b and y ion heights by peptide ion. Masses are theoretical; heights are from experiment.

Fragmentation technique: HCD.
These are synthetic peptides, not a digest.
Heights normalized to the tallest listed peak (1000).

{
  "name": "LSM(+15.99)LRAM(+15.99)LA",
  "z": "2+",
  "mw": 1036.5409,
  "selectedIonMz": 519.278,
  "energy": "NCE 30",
  "mz": [201.123, 203.139, 344.694, 348.159, 350.174, 418.212, 419.220, 462.736, 474.754, 577.313, 617.344, 688.381, 690.397, 835.416, 837.432, 924.464],
  "abundance": [460, 480, 60, 140, 40, 1000, 110, 260, 240, 310, 190, 110, 500, 690, 580, 780],
  "annotation": ["b2", "y2", "b6^2", "b3", "y3", "b7^2", "y7^2", "y8^2", "b8^2", "y5", "b5", "b6", "y6", "b7", "y7", "y8"]
}

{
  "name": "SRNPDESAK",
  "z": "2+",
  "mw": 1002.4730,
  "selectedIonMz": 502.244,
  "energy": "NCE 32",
  "mz": [147.113, 218.150, 244.140, 305.182, 358.183, 434.225, 570.263, 646.304, 699.306, 786.338, 857.375],
  "abundance": [1000, 200, 140, 430, 160, 410, 920, 140, 840, 680, 860],
  "annotation": ["y1", "y2", "b2", "y3", "b3", "y4", "b5", "y6", "b6", "b7", "b8"]
}

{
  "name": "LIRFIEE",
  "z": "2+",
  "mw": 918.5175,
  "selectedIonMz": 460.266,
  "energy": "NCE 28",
  "mz": [148.060, 227.175, 265.676, 277.103, 322.218, 383.277, 386.739, 530.345, 643.429, 693.357, 772.472, 806.441],
  "abundance": [740, 70, 20, 110, 40, 150, 50, 310, 970, 670, 1000, 240],
  "annotation": ["y1", "b2", "b4^2", "y2", "b5^2", "b3", "b6^2", "b4", "b5", "y5", "b6", "y6"]
}

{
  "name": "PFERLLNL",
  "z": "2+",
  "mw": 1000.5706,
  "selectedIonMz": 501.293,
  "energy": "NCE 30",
  "mz": [132.102, 245.128, 246.145, 322.182, 374.171, 378.724, 435.745, 530.272, 628.414, 643.356, 756.440, 757.457, 870.483, 904.525],
  "abundance": [145, 161, 194, 97, 65, 210, 484, 97, 113, 161, 516, 807, 339, 1000],
  "annotation": ["y1", "b2", "y2", "b5^2", "b3", "b6^2", "b7^2", "b4", "y5", "b5", "b6", "y6", "b7", "y7"]
}

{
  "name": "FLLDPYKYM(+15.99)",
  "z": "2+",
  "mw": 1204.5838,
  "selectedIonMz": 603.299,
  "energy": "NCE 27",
  "mz": [166.053, 261.160, 329.117, 359.167, 374.244, 416.681, 457.212, 473.223, 489.271, 529.765, 620.275, 717.328, 832.355, 945.439, 1040.545, 1058.523],
  "abundance": [30, 720, 50, 210, 80, 20, 80, 10, 160, 10, 50, 1000, 440, 540, 20, 40],
  "annotation": ["y1", "b2", "y2", "y5^2", "b3", "y6^2", "y3", "y7^2", "b4", "y8^2", "y4", "y5", "y6", "y7", "b8", "y8"]
}

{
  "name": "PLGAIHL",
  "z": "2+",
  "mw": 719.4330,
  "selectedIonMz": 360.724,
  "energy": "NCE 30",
  "mz": [132.102, 211.144, 268.166, 269.161, 295.176, 339.203, 382.245, 452.287, 453.282, 510.303, 589.346, 623.388],
  "abundance": [40, 130, 80, 1000, 90, 290, 110, 110, 70, 500, 30, 330],
  "annotation": ["y1", "b2", "b3", "y2", "b6^2", "b4", "y3", "b5", "y4", "y5", "b6", "y6"]
}

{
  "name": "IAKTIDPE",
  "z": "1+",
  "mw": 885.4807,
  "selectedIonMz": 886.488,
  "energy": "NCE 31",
  "mz": [185.128, 245.113, 313.223, 360.140, 414.271, 527.355, 642.382, 702.367],
  "abundance": [40, 200, 220, 120, 460, 230, 1000, 130],
  "annotation": ["b2", "y2", "b3", "y3", "b4", "b5", "b6", "y6"]
}

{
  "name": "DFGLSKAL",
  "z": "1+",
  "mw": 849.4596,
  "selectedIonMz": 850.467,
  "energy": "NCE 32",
  "mz": [263.103, 320.124, 331.234, 418.266, 433.208, 520.240, 531.350, 588.372, 648.335, 719.372, 735.440],
  "abundance": [260, 1000, 330, 290, 240, 240, 20, 70, 60, 510, 80],
  "annotation": ["b2", "b3", "y3", "y4", "b4", "b5", "y5", "y6", "b6", "b7", "y7"]
}